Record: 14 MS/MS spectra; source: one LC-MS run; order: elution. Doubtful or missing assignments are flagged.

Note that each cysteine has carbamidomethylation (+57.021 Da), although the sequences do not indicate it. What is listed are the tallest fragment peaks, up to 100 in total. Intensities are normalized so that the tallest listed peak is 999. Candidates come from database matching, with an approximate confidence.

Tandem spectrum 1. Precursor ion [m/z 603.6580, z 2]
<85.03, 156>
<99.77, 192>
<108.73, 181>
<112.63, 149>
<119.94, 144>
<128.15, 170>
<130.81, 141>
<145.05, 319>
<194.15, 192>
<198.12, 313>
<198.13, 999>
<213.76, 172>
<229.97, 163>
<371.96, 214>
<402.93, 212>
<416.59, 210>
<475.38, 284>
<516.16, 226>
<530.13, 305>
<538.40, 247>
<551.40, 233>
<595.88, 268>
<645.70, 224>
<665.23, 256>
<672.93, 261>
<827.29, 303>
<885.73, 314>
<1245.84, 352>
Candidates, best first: unknown

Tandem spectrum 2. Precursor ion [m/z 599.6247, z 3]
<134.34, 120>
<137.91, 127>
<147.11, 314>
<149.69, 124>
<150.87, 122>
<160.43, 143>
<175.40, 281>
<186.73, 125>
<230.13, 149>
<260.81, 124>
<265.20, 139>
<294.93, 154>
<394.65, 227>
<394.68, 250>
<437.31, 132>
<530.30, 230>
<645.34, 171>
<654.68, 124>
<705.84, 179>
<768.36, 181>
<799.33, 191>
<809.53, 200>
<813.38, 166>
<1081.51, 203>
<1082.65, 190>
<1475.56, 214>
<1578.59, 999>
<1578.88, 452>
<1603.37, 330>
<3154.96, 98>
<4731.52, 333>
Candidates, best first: no peptide assigned

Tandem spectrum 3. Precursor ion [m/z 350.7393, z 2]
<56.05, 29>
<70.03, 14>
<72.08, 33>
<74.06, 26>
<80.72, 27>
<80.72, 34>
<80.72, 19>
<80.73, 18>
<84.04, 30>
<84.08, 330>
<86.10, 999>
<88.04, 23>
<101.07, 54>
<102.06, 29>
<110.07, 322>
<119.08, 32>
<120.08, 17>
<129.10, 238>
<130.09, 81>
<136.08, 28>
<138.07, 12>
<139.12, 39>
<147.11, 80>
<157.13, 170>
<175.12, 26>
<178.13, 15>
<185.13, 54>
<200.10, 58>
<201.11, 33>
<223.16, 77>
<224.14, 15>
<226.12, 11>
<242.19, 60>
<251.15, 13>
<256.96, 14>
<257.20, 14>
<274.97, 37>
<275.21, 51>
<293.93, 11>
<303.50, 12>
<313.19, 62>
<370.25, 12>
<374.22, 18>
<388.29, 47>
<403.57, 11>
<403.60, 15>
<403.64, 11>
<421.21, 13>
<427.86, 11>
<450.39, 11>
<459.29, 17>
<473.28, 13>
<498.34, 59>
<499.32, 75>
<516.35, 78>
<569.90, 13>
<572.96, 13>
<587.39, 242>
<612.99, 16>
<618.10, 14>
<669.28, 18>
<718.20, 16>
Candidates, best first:
1) LAKAGLK (confidence 0.35)
Interpreted peaks: 84.08 imm(K-NH3); 86.10 imm(L/I); 129.10 y1-H2O; 130.09 y1-NH3; 147.11 y1; 157.13 a2; 185.13 b2; 242.19 y2-H2O; 370.25 y4-H2O; 499.32 y5-NH3; 516.35 y5; 587.39 y6

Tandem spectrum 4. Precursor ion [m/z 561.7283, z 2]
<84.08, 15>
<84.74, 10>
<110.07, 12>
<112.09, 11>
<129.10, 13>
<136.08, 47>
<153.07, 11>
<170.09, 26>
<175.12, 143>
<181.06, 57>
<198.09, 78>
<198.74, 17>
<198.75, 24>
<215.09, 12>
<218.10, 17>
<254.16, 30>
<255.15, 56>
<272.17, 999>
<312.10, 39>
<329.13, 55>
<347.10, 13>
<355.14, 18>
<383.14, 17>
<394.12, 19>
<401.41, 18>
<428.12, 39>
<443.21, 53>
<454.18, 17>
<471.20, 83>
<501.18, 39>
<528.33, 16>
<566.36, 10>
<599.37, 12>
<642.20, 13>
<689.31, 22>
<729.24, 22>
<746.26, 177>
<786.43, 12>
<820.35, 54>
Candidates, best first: unknown

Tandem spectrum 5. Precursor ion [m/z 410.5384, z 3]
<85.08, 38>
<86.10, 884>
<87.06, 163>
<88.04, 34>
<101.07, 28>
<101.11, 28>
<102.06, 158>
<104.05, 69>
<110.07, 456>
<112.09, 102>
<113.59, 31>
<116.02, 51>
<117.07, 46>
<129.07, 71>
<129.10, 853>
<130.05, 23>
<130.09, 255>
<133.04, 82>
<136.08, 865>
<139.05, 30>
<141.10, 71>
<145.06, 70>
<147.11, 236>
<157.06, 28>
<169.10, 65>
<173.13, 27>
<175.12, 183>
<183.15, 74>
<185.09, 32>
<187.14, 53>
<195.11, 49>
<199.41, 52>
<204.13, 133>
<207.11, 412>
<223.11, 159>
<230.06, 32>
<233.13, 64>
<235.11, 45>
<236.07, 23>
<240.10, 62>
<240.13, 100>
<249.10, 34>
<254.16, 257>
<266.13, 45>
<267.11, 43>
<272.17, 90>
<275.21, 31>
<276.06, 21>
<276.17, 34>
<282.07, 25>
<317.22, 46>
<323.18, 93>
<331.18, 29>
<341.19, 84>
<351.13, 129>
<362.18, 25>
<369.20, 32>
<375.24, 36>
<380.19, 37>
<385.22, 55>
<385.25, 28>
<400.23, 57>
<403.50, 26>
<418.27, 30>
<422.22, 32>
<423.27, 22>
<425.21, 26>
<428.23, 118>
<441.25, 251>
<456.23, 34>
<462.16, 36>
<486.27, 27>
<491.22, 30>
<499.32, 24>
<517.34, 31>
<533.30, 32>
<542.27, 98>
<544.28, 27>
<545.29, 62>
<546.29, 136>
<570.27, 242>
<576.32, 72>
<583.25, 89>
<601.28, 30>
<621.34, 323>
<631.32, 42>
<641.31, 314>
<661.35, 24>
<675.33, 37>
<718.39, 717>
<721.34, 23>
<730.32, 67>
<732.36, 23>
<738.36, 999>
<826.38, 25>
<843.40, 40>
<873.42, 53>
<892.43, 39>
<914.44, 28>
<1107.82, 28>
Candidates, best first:
1) AYGSLPANSHGR (confidence 0.90)
Theoretical neutral mass: 1228.5949 Da
Explained intensity: 41%
Interpreted peaks: 86.10 imm(L/I); 87.06 imm(N); 110.07 imm(H); 112.09 imm(R-NH3); 136.08 imm(Y); 175.12 y1; 207.11 a2; 235.11 b2; 369.20 y3; 456.23 y4; 491.22 b10-NH3++; 570.27 y5; 641.31 y6; 721.34 y7-NH3; 738.36 y7; 843.40 b9-H2O

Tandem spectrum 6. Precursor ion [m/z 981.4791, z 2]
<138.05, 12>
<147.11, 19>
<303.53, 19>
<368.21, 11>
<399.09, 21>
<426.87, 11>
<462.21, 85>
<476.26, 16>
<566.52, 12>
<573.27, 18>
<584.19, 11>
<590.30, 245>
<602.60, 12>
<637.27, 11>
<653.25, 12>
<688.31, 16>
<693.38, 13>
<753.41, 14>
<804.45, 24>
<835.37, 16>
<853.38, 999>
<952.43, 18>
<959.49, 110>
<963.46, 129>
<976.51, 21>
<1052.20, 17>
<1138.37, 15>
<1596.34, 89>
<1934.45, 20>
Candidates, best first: not identified

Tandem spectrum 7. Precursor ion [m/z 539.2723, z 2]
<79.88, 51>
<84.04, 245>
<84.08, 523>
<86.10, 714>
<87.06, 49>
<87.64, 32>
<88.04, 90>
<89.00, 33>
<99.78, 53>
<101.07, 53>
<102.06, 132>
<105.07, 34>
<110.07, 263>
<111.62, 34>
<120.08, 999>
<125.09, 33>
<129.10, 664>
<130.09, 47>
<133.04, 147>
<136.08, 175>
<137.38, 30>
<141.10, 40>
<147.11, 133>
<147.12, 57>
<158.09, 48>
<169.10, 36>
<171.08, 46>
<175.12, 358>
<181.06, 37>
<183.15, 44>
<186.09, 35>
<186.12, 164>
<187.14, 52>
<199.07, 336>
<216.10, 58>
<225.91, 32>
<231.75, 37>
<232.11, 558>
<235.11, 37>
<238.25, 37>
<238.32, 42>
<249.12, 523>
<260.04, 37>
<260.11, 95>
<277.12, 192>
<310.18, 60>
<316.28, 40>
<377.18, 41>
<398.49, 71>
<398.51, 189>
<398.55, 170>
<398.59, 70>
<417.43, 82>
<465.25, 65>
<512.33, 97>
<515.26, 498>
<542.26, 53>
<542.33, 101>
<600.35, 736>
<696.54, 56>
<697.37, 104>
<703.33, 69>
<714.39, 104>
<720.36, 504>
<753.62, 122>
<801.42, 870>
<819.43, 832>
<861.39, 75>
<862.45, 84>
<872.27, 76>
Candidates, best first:
1) FESNPNTIR (confidence 0.45)
Interpreted peaks: 84.04 imm(E-H2O); 86.10 imm(L/I); 87.06 imm(N); 102.06 imm(E); 120.08 imm(F); 158.09 y1-NH3; 175.12 y1; 249.12 a2; 277.12 b2; 600.35 y5; 714.39 y6; 801.42 y7

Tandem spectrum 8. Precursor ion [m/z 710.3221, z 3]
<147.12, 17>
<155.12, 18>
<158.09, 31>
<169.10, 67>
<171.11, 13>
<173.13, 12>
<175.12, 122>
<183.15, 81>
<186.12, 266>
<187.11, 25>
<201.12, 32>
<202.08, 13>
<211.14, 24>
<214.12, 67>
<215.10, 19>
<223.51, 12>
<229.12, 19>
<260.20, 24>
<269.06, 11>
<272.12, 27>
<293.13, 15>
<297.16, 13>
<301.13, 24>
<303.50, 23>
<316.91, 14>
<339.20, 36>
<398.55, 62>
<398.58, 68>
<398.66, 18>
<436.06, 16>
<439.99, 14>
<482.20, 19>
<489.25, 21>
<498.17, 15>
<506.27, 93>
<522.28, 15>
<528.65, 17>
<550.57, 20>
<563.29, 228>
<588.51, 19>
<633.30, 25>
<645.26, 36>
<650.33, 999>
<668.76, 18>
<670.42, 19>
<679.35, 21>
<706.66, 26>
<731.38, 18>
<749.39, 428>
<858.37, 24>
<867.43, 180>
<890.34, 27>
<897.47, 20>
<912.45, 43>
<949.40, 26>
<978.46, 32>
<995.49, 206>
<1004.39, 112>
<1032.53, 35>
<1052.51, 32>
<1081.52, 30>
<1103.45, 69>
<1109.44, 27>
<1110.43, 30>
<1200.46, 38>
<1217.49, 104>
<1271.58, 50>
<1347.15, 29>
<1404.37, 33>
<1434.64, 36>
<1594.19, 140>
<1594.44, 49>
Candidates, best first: unassigned

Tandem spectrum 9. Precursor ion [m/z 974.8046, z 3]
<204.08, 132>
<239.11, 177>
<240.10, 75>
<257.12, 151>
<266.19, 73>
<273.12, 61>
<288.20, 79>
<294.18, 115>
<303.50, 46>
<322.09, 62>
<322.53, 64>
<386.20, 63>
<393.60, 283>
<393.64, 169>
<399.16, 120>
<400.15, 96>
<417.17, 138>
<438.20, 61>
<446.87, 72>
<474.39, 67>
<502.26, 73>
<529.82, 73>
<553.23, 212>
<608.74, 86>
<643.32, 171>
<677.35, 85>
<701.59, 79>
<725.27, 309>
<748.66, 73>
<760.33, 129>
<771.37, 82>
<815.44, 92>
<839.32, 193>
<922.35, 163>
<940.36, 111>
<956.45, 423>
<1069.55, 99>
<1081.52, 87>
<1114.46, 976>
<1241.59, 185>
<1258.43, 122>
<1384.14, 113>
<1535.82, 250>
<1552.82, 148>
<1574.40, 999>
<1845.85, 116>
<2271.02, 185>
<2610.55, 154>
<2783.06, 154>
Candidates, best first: unknown

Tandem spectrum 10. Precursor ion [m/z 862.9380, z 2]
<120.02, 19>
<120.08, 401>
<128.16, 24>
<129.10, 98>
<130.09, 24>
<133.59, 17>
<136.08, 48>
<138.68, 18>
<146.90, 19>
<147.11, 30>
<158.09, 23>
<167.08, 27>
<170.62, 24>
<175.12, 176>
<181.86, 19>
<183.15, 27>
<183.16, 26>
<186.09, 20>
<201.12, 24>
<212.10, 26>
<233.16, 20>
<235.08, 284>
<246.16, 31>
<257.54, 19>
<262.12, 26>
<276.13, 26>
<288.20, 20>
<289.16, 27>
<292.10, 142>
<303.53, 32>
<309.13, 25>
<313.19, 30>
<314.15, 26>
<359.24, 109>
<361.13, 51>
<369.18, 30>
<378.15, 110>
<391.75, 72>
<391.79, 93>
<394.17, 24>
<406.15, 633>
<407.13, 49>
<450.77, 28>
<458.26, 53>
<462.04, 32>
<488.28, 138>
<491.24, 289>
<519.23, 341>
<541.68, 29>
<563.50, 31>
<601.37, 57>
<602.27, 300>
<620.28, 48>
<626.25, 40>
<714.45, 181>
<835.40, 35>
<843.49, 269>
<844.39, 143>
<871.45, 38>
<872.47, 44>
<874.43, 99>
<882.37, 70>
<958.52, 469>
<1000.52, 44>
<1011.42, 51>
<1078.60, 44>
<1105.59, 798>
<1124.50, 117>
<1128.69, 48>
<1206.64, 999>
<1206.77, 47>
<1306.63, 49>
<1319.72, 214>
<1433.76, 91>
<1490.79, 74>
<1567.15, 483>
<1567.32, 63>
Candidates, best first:
1) ICYQKTESNLELAR (confidence 0.30)
Interpreted peaks: 136.08 imm(Y); 158.09 y1-NH3; 175.12 y1; 246.16 y2; 359.24 y3; 488.28 y4; 601.37 y5; 1124.50 b9

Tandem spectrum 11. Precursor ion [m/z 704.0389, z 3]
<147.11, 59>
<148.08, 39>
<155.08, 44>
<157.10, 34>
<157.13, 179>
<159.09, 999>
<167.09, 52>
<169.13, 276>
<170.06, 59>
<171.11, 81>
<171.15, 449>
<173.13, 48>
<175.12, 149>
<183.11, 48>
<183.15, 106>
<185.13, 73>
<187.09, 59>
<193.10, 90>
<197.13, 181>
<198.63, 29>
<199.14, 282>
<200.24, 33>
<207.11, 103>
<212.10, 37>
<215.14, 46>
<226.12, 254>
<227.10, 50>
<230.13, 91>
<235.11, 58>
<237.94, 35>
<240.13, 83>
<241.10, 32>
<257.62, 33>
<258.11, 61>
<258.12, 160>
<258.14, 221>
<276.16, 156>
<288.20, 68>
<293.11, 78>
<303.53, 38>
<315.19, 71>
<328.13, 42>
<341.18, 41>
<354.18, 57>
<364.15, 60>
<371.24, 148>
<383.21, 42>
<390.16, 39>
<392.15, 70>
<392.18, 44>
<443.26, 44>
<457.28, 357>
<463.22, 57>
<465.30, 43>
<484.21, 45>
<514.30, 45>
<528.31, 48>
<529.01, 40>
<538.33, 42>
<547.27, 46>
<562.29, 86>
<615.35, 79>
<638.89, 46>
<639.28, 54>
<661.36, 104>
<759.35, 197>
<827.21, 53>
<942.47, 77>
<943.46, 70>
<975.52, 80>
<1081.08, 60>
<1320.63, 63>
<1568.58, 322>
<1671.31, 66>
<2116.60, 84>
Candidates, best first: unknown

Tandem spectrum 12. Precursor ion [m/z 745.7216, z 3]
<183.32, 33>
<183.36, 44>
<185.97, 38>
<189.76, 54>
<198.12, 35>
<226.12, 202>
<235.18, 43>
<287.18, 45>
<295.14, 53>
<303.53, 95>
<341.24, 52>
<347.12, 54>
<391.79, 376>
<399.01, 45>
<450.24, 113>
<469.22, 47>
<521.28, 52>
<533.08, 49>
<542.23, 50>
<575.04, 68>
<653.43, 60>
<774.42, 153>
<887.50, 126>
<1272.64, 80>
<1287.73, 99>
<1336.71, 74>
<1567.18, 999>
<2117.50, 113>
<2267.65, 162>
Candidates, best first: unassigned

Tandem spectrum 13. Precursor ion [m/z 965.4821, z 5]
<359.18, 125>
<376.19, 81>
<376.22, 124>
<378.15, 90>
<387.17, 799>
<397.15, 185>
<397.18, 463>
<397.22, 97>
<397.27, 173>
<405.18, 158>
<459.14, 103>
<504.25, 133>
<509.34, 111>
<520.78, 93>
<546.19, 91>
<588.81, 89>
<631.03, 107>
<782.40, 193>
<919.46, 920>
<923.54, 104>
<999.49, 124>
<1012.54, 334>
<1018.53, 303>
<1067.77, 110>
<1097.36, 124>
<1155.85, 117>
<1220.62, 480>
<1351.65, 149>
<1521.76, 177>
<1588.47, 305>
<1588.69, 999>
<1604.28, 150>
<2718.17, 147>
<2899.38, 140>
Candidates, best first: none found

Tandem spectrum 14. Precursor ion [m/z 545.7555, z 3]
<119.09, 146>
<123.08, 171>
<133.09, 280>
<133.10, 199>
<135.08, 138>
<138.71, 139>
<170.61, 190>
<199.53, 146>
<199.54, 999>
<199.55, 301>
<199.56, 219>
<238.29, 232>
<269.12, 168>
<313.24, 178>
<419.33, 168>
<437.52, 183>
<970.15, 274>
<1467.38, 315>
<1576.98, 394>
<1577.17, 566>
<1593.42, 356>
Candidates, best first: unknown

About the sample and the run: The origin of the sample is Schistosoma mansoni. Peptides were generated by digestion with trypsin.